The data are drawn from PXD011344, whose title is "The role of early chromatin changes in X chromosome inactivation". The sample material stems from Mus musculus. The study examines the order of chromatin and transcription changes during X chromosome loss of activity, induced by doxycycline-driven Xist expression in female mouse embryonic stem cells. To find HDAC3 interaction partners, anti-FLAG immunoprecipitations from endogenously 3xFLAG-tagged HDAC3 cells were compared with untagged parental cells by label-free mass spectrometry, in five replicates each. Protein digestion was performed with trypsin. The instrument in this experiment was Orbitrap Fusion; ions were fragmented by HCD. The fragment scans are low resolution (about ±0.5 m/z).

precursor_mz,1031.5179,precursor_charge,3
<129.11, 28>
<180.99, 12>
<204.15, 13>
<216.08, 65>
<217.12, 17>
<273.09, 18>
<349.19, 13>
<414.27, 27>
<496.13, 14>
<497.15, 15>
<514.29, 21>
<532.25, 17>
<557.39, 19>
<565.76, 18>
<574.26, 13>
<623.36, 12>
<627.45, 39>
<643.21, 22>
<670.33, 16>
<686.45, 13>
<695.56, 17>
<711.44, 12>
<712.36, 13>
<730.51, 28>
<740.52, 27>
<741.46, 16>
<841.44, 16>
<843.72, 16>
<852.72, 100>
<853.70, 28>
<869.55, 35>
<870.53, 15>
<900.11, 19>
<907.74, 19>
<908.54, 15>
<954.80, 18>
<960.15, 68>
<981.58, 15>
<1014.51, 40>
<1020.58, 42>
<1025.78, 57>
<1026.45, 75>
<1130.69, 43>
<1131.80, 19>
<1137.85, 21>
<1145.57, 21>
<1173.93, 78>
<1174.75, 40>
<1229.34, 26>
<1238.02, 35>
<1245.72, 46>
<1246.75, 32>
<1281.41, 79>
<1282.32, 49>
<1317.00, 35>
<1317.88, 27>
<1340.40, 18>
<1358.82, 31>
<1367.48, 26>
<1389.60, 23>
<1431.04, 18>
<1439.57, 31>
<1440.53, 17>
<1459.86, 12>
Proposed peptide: SQGSTASQGSQNKQPFTIDNFEIGRPLGK, very high
Monoisotopic mass: 3091.5323 Da
Precursor mass error: -0.1 ppm
Explained intensity: 64%
Cleavages seen: 18 of 28
From protein: Aurora kinase B (Aurkb, O70126)
Protein positions: 62-90
Precursor neutral mass: 3091.532 Da
Stretches of unproven order: S1-Q2, S10-Q14, P15-F16, N20-F21, G24-R25, P26-L27, G28-K29
Ions assigned: 204.15 is y2 | 414.27 is y4 | 627.45 is y6 | 740.52 is y7 | 869.55 is y8 | 1130.69 is y10 | 1245.72 is y11 | 623.36 is y11(2+) | 1358.82 is y12 | 1459.86 is y13 | 730.51 is y13(2+) | 852.72 is y15(2+) | 1145.57 is y20(2+) | 1173.93 is y21(2+) | 1238.02 is y22(2+) | 1281.41 is y23(2+) | 1317.00 is y24(2+) | 1367.48 is y25(2+) | 1439.57 is y27(2+) | 960.15 is y27(3+) | 216.08 is b2 | 273.09 is b3 | 532.25 is b6 | 1389.60 is b14 | 695.56 is b14(2+) | 1340.40 is b25(2+) | 129.11 is y1-H2O | 843.72 is y15-H2O(2+) | 907.74 is y16-H2O(2+) | 514.29 is b6-H2O | 1025.78 is prec-H2O(3+) | 741.46 is y7 iso1 | 870.53 is y8 iso1 | 1131.80 is y10 iso1 | 1246.75 is y11 iso1